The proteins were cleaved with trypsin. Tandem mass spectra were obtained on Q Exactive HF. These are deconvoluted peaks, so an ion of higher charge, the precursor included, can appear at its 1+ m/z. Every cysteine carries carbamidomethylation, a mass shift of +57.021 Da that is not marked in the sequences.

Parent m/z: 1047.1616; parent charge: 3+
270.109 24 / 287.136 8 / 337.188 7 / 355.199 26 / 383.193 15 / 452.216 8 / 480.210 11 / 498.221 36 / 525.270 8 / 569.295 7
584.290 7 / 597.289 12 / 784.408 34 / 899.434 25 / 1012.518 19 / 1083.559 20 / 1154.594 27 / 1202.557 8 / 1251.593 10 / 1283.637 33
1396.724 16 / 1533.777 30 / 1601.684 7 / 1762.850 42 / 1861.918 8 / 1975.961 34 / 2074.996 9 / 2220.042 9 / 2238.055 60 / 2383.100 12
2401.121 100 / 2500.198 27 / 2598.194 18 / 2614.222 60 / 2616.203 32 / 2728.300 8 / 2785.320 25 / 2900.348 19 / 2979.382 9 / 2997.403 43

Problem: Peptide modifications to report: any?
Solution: No modifications to list.

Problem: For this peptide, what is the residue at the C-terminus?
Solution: Arginine [R].

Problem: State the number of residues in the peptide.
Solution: A total of 30 residues.

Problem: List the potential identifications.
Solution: AAPDGIDVYFDNVGGDHLEAAIDSLNTHGR (99%)

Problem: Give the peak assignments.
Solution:
| m/z | ion |
|---|---|
| 270.11 | int(PDG) |
| 383.19 | int(PDGI) |
| 498.22 | int(PDGID) |
| 525.27 | b6 |
| 584.29 | y5 |
| 597.29 | int(PDGIDV) |
| 784.41 | y7 |
| 899.43 | y8 |
| 1012.52 | y9 |
| 1083.56 | y10 |
| 1154.59 | y11 |
| 1283.64 | y12 |
| 1396.72 | y13 |
| 1533.78 | y14 |
| 1762.85 | y17 |
| 1861.92 | y18 |
| 1975.96 | y19 |
| 2220.04 | y21-18 |
| 2238.06 | y21 |
| 2383.10 | y22-18 |
| 2401.12 | y22 |
| 2500.20 | y23 |
| 2598.19 | y24-17 |
| 2728.30 | y25 |
| 2785.32 | y26 |
| 2900.35 | y27 |
| 2979.38 | y28-18 |
| 2997.40 | y28 |